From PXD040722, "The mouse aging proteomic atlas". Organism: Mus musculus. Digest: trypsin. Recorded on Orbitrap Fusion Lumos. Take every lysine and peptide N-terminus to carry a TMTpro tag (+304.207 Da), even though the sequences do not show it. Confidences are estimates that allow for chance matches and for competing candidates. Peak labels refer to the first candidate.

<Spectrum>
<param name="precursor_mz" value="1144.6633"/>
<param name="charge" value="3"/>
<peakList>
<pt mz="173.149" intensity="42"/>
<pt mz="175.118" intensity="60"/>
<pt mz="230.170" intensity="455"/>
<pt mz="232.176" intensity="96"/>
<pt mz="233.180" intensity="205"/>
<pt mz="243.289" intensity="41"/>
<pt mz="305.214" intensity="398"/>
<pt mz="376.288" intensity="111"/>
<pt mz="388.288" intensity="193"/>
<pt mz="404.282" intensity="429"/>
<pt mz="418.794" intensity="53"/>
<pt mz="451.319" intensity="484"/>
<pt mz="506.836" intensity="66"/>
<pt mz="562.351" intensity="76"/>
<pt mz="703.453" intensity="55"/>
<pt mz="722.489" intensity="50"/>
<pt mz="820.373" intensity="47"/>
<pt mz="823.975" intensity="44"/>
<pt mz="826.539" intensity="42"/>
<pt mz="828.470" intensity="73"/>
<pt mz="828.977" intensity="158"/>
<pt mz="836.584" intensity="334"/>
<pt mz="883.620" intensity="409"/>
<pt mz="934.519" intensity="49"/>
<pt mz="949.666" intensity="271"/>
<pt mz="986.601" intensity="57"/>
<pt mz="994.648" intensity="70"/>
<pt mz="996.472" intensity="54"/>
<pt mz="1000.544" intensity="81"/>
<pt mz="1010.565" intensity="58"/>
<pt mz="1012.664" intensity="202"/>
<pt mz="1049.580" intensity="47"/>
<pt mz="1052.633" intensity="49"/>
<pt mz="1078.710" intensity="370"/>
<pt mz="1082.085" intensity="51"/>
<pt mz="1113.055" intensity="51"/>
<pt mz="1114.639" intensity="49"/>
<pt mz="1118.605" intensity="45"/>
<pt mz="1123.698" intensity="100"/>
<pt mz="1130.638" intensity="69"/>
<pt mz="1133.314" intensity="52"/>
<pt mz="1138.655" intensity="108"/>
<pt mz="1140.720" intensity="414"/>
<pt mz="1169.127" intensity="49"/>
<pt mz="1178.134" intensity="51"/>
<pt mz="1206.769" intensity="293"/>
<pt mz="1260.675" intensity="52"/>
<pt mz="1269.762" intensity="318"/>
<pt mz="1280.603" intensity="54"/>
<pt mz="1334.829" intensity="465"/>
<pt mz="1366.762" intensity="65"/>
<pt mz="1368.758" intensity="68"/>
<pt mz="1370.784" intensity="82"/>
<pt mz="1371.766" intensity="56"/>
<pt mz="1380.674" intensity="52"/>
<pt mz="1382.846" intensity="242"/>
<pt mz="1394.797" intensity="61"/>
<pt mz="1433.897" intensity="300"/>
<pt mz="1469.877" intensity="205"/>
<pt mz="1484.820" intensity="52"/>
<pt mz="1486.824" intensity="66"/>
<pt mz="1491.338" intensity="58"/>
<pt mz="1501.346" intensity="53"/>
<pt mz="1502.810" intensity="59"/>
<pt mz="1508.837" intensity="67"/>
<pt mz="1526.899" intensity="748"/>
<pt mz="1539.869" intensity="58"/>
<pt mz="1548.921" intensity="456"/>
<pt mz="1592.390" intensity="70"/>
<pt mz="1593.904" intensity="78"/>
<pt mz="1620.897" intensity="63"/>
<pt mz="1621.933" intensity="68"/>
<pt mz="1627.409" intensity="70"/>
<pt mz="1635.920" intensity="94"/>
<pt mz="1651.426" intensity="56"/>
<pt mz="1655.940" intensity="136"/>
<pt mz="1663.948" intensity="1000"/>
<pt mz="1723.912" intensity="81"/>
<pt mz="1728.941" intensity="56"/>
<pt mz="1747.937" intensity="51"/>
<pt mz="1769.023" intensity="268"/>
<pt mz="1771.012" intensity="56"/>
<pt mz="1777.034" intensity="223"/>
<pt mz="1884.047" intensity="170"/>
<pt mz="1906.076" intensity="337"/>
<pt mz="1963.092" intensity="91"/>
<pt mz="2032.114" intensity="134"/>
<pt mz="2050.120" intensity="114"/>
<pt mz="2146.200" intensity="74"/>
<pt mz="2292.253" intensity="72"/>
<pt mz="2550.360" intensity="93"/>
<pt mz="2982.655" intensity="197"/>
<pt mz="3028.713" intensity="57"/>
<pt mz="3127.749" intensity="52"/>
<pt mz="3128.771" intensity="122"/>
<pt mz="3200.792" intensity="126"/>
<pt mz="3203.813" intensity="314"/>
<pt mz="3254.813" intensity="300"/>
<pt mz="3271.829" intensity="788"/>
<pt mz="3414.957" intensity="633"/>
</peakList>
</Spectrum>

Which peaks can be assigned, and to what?
451.319 = y1, 883.620 = y2, 1012.664 = y3, 506.836 = y3++, 1140.720 = y4, 1269.762 = y5, 1382.846 = y6, 1469.877 = y7, 1526.899 = y8, 1655.940 = y9, 828.470 = y9++, 1769.023 = y10, 1884.047 = y11, 1049.580 = y13++, 3028.713 = y18, 404.282 = b1, 836.584 = b2, 418.794 = b2++, 949.666 = b3, 1078.710 = b4, 1206.769 = b5, 1334.829 = b6, 1433.897 = b7, 1548.921 = b8, 1663.948 = b9, 1777.034 = b10, 1906.076 = b11, 1963.092 = b12, 2050.120 = b13, 2292.253 = b15, 1491.338 = b18++, 994.648 = y3-H2O, 1123.698 = y4-NH3, 562.351 = y4-NH3++, 1169.127 = y15-NH3++, 2032.114 = b13-H2O, 2146.200 = b14-NH3, 376.288 = a1, 1138.655 = prec-H2O+++, 305.214 = cleaved tag

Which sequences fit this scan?
1. VKLEQQVDDLEGSLEQEKK	99%

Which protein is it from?
Myosin-6 (Myh6, Q02566), residues 1027 to 1045 (other genes whose proteins hold it: 1).

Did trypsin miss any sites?
The count is 2, after K2 and K18.

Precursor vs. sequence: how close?
From the calculated m/z, 1144.6628, an error of +0.4 ppm follows.

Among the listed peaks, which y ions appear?
y1, y2, y3, y4, y5, y6, y7, y8, y9, y10, y11, y13 and y18.